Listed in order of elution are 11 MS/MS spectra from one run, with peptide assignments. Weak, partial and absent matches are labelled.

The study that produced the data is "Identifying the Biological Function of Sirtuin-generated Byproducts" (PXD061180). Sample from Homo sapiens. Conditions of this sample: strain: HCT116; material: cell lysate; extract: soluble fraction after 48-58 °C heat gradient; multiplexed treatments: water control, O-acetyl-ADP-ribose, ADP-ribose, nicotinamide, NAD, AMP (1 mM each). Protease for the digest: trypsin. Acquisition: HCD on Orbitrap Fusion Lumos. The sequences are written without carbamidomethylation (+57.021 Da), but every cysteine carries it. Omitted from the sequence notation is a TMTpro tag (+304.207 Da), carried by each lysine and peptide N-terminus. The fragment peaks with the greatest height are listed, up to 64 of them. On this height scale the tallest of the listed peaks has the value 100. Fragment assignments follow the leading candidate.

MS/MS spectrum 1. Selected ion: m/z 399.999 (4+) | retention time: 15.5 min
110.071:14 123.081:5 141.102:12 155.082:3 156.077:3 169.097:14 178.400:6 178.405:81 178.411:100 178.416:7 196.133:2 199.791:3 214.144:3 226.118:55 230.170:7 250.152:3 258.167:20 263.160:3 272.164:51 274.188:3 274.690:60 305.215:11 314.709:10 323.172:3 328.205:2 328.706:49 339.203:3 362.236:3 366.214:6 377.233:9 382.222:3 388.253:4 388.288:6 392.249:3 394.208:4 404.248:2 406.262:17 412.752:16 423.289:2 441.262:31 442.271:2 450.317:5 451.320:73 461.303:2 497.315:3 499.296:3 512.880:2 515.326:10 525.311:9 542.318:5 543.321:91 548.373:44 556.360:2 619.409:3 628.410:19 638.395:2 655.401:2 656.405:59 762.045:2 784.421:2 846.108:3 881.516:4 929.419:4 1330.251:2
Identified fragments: 451.320 -> y1; 548.373 -> y2; 274.690 -> y2^2; 619.409 -> y3; 406.262 -> b1; 543.321 -> b2; 272.164 -> b2^2; 656.405 -> b3; 328.706 -> b3^2; 377.233 -> b4^2; 412.752 -> b5^2; 881.516 -> b6; 441.262 -> b6^2; 525.311 -> b8^2; 263.160 -> b2-H2O^2; 638.395 -> b3-H2O; 515.326 -> a2; 628.410 -> a3; 141.102 -> int. PA-CO; 155.082 -> int. GP; 169.097 -> int. PA; 226.118 -> int. PAG; 323.172 -> int. PAGP; 339.203 -> int. LPAG; 394.208 -> int. PAGPA; 110.071 -> imm(H); 305.215 -> whole tag
Peptide candidates:
1. THLPAGPAPK (99%)
Theoretical neutral mass: 1595.9645 Da | Protein match: Charged multivesicular body protein 4a (CHMP4A, Q9BY43) | Order not shown by the fragments: none

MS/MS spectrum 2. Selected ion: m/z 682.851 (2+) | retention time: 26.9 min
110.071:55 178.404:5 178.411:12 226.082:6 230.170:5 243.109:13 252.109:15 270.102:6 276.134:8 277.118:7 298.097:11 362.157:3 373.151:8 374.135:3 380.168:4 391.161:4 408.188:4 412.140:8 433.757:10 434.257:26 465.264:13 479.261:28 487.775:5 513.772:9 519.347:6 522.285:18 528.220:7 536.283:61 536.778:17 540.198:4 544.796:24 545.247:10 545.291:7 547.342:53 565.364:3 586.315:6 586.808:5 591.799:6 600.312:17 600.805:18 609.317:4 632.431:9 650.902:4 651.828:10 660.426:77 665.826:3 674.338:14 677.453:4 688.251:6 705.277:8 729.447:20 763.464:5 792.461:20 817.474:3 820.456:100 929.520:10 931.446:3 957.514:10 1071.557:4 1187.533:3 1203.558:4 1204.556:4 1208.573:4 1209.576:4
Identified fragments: 408.188 -> y3; 545.247 -> y4; 705.277 -> y5; 931.446 -> y7; 434.257 -> b1; 547.342 -> b2; 660.426 -> b3; 820.456 -> b4; 957.514 -> b5; 479.261 -> b5^2; 1071.557 -> b6; 536.283 -> b6^2; 600.312 -> b7^2; 276.134 -> y2-H2O; 277.118 -> y2-NH3; 391.161 -> y3-NH3; 528.220 -> y4-NH3; 688.251 -> y5-NH3; 591.799 -> b7-NH3^2; 519.347 -> a2; 632.431 -> a3; 792.461 -> a4; 929.520 -> a5; 674.338 -> prec-NH3^2; 243.109 -> int. NQ; 252.109 -> int. HN; 270.102 -> int. CH-CO; 298.097 -> int. CH; 380.168 -> int. HNQ; 412.140 -> int. CHN; 540.198 -> int. CHNQ; 110.071 -> imm(H)
Peptide candidates:
1. ELICHNQF (99%)
Theoretical neutral mass: 1363.6879 Da | Protein match: Peroxisomal multifunctional enzyme type 2 (HSD17B4, P51659) | Order not shown by the fragments: none

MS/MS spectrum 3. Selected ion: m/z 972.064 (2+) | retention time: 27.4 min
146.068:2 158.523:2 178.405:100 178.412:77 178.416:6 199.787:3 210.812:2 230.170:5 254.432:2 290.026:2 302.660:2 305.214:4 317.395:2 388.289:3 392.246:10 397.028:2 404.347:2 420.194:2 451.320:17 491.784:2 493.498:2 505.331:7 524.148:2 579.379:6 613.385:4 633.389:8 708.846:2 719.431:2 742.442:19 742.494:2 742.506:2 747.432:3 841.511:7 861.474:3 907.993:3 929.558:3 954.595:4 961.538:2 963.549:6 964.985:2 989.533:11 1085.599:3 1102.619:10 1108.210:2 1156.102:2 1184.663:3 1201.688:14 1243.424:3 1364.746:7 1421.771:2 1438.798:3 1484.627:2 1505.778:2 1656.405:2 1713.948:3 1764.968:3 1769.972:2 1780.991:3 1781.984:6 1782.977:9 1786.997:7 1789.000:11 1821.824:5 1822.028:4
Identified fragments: 451.320 -> y1; 579.379 -> y2; 742.442 -> y3; 841.511 -> y4; 954.595 -> y5; 1438.798 -> y9; 392.246 -> b1; 505.331 -> b2; 633.389 -> b3; 747.432 -> b4; 861.474 -> b5; 989.533 -> b6; 1102.619 -> b7; 1201.688 -> b8; 1364.746 -> b9; 1421.771 -> y9-NH3; 1085.599 -> b7-NH3; 1184.663 -> b8-NH3; 961.538 -> a6; 963.549 -> prec-NH3^2; 305.214 -> whole tag
Peptide candidates:
1. SIQNNQLVYQK (99%)
Theoretical neutral mass: 1942.1133 Da | Protein match: Arf-GAP with coiled-coil, ANK repeat and PH domain-containing protein 2 (ACAP2, Q15057) | Order not shown by the fragments: none

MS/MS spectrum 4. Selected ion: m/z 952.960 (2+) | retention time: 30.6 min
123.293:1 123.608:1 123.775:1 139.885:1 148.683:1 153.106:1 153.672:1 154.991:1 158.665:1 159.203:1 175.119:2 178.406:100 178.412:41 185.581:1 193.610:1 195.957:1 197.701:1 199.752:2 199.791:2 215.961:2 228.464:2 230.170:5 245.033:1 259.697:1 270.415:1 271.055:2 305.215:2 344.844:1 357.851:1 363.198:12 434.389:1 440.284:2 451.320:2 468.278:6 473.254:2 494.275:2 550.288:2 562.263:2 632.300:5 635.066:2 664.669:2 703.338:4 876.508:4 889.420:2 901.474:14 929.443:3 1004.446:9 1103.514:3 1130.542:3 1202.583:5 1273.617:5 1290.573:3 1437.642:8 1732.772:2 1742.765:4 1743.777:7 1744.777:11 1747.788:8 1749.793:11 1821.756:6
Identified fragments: 175.119 -> y1; 363.198 -> y3; 632.300 -> y6; 703.338 -> y7; 901.474 -> y9; 1130.542 -> y11; 1290.573 -> y12; 1437.642 -> y13; 468.278 -> b1; 889.420 -> b4; 1004.446 -> b5; 1103.514 -> b6; 1202.583 -> b7; 1273.617 -> b8; 440.284 -> a1; 305.215 -> whole tag
Peptide candidates:
1. YFCNDVVAPGDSTR (99%)
Theoretical neutral mass: 1903.9059 Da | Protein match: Ubiquitin-like modifier-activating enzyme ATG7 (ATG7, O95352) | Order not shown by the fragments: P9-D11, S12-T13

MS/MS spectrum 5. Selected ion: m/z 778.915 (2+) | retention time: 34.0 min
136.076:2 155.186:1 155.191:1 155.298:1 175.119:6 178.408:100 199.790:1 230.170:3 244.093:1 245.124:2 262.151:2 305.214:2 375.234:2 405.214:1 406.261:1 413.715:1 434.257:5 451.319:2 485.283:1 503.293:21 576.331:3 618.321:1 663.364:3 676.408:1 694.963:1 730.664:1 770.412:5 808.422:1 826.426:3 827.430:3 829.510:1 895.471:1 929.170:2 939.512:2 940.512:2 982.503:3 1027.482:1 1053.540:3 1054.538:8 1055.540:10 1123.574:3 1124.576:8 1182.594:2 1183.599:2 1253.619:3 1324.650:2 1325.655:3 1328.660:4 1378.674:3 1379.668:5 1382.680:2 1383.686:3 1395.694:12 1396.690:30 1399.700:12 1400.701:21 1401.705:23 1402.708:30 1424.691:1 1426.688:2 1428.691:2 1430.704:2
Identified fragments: 175.119 -> y1; 262.151 -> y2; 375.234 -> y3; 503.293 -> y4; 618.321 -> y5; 1123.574 -> y10; 434.257 -> b1; 576.331 -> b3; 663.364 -> b4; 826.426 -> b5; 939.512 -> b6; 1054.538 -> b7; 1182.594 -> b8; 245.124 -> y2-NH3; 485.283 -> y4-H2O; 808.422 -> b5-H2O; 406.261 -> a1; 136.076 -> imm(Y); 305.214 -> whole tag; 1055.540 -> b7 13C; 1183.599 -> b8 13C
Peptide candidates:
1. EAASYLDQISR (99%)
Theoretical neutral mass: 1555.8167 Da | Protein match: Proteasome activator complex subunit 3 (PSME3, P61289) | Order not shown by the fragments: none

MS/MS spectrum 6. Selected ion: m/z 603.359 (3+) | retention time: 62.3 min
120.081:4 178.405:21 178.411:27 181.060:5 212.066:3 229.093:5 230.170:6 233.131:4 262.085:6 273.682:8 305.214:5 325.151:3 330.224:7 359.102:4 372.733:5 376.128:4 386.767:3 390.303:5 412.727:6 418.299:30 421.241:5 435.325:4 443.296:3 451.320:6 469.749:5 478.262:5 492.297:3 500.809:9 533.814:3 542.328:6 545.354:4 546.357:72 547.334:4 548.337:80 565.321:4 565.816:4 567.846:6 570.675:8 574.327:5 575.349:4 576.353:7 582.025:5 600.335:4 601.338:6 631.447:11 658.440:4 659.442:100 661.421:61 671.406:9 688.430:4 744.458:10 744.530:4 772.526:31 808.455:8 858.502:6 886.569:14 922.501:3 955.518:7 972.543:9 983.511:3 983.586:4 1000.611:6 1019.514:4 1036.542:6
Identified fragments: 451.320 -> y1; 548.337 -> y2; 661.421 -> y3; 808.455 -> y4; 922.501 -> y5; 1036.542 -> y6; 418.299 -> b1; 546.357 -> b2; 659.442 -> b3; 772.526 -> b4; 886.569 -> b5; 1000.611 -> b6; 744.458 -> y4-CH4SO; 858.502 -> y5-CH4SO; 972.543 -> y6-CH4SO; 1019.514 -> y6-NH3; 983.586 -> b6-NH3; 390.303 -> a1; 631.447 -> a3; 744.530 -> a4; 582.025 -> prec-CH4SO^3; 229.093 -> int. NN; 262.085 -> int. NM(+15.99); 376.128 -> int. NNM(+15.99); 305.214 -> whole tag
Peptide candidates:
1. IQLINNM(+15.99)LD(-18.01)K (90%)
Theoretical neutral mass: 1807.0523 Da | Protein match: Phosphoglycerate kinase 1 (PGK1, P00558) | Order not shown by the fragments: none

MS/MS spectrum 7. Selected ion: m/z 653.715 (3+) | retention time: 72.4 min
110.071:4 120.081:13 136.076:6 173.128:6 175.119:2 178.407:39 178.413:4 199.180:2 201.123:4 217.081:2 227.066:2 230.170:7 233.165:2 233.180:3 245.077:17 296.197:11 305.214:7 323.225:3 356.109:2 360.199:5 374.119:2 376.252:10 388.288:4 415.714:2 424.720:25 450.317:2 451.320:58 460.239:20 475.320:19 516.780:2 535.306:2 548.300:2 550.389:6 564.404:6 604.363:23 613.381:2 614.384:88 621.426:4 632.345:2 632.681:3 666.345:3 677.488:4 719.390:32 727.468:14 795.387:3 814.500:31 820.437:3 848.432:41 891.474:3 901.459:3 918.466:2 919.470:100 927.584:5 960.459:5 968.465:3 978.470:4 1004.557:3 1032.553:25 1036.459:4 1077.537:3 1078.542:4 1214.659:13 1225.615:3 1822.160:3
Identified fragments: 451.320 -> y1; 614.384 -> y2; 727.468 -> y3; 814.500 -> y4; 927.584 -> y5; 376.252 -> b1; 475.320 -> b2; 604.363 -> b3; 719.390 -> b4; 848.432 -> b5; 919.470 -> b6; 1032.553 -> b7; 901.459 -> b6-H2O; 1214.659 -> b9-H2O; 820.437 -> a5; 891.474 -> a6; 1004.557 -> a7; 173.128 -> int. LS-CO; 201.123 -> int. LS; 217.081 -> int. ED-CO; 227.066 -> int. ED-H2O; 245.077 -> int. ED; 356.109 -> int. EDE-H2O; 374.119 -> int. EDE; 136.076 -> imm(Y); 305.214 -> whole tag
Peptide candidates:
1. AVEDEALLSIYK (99%)
Theoretical neutral mass: 1958.1221 Da | Protein match: BOS complex subunit NCLN (NCLN, Q969V3) | Order not shown by the fragments: none

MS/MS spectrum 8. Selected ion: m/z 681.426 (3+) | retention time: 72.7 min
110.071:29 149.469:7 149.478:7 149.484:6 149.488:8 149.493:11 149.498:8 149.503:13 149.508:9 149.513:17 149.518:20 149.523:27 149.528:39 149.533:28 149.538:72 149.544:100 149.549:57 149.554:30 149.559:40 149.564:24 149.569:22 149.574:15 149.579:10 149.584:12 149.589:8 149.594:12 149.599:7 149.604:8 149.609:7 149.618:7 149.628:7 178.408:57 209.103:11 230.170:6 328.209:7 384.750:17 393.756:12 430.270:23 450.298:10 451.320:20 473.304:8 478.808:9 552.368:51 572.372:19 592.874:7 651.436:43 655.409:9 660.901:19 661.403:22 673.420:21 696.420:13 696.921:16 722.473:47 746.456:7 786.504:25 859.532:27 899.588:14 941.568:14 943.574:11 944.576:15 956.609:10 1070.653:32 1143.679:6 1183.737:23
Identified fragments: 451.320 -> y1; 552.368 -> y2; 651.436 -> y3; 722.473 -> y4; 859.532 -> y5; 430.270 -> y5^2; 1143.679 -> y8; 473.304 -> b2; 572.372 -> b3; 673.420 -> b4; 786.504 -> b5; 899.588 -> b6; 956.609 -> b7; 1070.653 -> b8; 1183.737 -> b9; 660.901 -> b10^2; 696.420 -> b11^2; 655.409 -> b4-H2O; 110.071 -> imm(H); 661.403 -> b10^2 13C; 696.921 -> b11^2 13C
Peptide candidates:
1. PAVTLLGNIHAVTK (99%)
Theoretical neutral mass: 2041.2545 Da | Protein match: 2-hydroxyacyl-CoA lyase 1 (HACL1, Q9UJ83) | Order not shown by the fragments: P1-A2

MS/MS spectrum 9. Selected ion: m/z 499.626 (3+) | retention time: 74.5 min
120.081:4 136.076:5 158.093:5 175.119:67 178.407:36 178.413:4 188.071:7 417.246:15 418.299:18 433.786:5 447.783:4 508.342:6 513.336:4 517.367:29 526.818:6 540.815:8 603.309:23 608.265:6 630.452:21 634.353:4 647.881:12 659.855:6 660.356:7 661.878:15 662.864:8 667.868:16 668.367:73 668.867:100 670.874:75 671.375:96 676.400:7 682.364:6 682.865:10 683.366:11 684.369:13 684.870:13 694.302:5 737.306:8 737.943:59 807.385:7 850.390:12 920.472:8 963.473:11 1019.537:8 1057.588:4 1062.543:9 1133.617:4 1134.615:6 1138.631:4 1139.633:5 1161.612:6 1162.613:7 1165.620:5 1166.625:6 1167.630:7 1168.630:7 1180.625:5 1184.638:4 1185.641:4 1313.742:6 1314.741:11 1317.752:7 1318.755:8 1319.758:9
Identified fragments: 175.119 -> y1; 417.246 -> y3; 603.309 -> y5; 418.299 -> b1; 517.367 -> b2; 630.452 -> b3; 158.093 -> y1-NH3; 737.306 -> y6-NH3; 850.390 -> y7-NH3; 963.473 -> y8-NH3; 1062.543 -> y9-NH3
Peptide candidates:
1. LVILEGELER plus a sodium ion in place of a proton (+21.982 Da), site not determined (90%)

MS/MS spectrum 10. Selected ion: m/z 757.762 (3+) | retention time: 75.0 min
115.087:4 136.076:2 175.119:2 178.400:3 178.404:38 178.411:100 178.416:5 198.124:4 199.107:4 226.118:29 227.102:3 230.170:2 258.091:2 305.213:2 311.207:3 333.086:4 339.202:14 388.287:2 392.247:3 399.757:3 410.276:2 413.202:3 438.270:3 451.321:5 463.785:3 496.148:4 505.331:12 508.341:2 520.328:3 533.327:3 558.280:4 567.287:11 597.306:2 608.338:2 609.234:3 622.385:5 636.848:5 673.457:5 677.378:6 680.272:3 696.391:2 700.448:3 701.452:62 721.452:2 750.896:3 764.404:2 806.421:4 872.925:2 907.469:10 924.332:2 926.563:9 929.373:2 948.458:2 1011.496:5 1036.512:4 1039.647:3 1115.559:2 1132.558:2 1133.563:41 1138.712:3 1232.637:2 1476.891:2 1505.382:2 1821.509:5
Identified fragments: 451.321 -> y1; 677.378 -> y3; 806.421 -> y4; 907.469 -> y5; 1036.512 -> y6; 1133.563 -> y7; 567.287 -> y7^2; 1232.637 -> y8; 392.247 -> b1; 505.331 -> b2; 701.452 -> b4; 926.563 -> b6; 1039.647 -> b7; 1138.712 -> b8; 1115.559 -> y7-H2O; 558.280 -> y7-H2O^2; 673.457 -> a4; 339.202 -> int. PQL; 438.270 -> int. VPQL; 305.213 -> whole tag
Peptide candidates:
1. SLPVPQLVPETED(-18.01)EK (55%)
2. SLPVPQLVPETEDE(-18.01)K (30%)
The fragments leave the site open.
Protein match: Cytosolic acyl coenzyme A thioester hydrolase (ACOT7, O00154)

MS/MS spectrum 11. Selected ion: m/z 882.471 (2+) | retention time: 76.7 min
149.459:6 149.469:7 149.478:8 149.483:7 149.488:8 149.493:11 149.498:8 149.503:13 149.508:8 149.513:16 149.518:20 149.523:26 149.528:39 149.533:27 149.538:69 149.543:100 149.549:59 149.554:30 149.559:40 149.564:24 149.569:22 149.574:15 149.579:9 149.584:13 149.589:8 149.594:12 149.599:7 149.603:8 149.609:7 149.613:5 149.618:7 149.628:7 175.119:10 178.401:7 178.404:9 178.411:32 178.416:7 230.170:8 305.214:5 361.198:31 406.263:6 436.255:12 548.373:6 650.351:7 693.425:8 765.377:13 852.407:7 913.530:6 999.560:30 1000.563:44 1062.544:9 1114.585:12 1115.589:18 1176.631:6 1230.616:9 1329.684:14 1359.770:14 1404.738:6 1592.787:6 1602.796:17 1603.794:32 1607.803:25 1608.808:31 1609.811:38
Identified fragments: 175.119 -> y1; 361.198 -> y2; 999.560 -> y8; 1114.585 -> y9; 436.255 -> b1; 650.351 -> b3; 765.377 -> b4; 852.407 -> b5; 1062.544 -> b7; 305.214 -> whole tag
Peptide candidates:
1. MVDDSPLIVEWR (90%)
Theoretical neutral mass: 1762.9248 Da | Protein match: Geranylgeranyl transferase type-2 subunit alpha (RABGGTA, Q92696) | Order not shown by the fragments: V2-D3, P6-L7, I8-E10